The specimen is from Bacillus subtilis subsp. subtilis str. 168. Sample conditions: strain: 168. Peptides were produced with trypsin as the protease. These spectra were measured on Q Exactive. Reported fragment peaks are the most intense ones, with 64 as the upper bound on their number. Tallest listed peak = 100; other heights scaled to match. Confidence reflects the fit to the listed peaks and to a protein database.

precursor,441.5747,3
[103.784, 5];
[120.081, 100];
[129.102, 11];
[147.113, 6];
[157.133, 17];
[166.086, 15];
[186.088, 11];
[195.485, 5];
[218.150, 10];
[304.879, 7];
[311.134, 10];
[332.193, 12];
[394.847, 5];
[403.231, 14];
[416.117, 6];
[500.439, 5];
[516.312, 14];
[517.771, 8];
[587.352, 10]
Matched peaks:
120.081: F immonium
403.231: y4
516.312: y5
332.193: y3
186.088: internal AN
129.102: y1-H2O
311.134: b3-H2O
218.150: y2
587.352: y6
147.113: y1
Rank 1: EQAIFFAIANAK
Estimated confidence: firm, 99%
Modifications: none; Formula: C62H95N15O17; Monoisotopic mass: 1321.7030 Da; Precursor error: -0.6 ppm; Intensity explained: 73%; From protein: UDP-N-acetylmuramoyl-L-alanyl-D-glutamate--2,6-diaminopimelate ligase (murE, Q03523); Location: 438-449; Observed mass: 1321.702 Da